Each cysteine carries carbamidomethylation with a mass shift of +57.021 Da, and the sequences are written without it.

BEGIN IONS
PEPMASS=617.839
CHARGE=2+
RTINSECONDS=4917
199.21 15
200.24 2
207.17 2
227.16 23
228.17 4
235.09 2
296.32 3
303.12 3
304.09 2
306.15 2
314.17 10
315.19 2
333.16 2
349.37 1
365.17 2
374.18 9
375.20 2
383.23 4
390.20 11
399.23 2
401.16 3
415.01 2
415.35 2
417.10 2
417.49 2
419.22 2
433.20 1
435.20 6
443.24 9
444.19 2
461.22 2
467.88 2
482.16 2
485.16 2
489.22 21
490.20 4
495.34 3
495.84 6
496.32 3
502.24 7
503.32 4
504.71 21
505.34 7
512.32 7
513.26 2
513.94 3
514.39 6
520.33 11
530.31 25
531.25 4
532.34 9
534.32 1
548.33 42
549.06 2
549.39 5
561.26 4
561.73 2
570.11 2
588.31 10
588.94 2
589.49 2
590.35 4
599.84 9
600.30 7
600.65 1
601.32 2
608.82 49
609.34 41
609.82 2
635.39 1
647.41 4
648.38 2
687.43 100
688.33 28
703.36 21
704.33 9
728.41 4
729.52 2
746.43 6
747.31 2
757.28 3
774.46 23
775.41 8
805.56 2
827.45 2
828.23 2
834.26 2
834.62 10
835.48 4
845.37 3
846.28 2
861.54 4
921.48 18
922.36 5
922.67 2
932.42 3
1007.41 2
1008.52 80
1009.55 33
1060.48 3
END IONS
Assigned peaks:
mz,ion
333.16,y3 +SAR
390.20,y4 +G
503.32,y5 +I
590.35,y6 +S
687.43,y7 +P
834.62,y8 +F
921.48,y9 +S
461.22,y9 2+
1008.52,y10 +S
504.71,y10 2+
561.26,y11 2+ +L
227.16,b2 +LL
314.17,b3 +S
401.16,b4 +S
548.33,b5 +F
1060.48,b11
383.23,b4-H2O
530.31,b5-H2O
827.45,b8-H2O
199.21,a2
520.33,a5
608.82,precursor-H2O 2+
531.25,b5-H2O isotope
688.33,y7 isotope
835.48,y8 isotope
922.36,y9 isotope
1009.55,y10 isotope
Leading candidate: LLSSFPSIGSAR
Confidence in the match: 99%
Modifications: none
Formula: C55H91N15O17
Cleavages seen: 10 of 11
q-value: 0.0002
Protein: Coatomer subunit beta (AB1Y20_001999, A0AB34JA88)
Location: 437-448
Organism: Prymnesium parvum
Neutral mass: 1233.663 Da
Stretches of unproven order: S10-A11

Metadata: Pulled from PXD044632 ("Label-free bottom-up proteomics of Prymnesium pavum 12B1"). Organism of origin: Prymnesium parvum. Protease: trypsin. Fragmentation by CID; spectra measured on Orbitrap Fusion. Fragment m/z values are accurate only to about 0.5.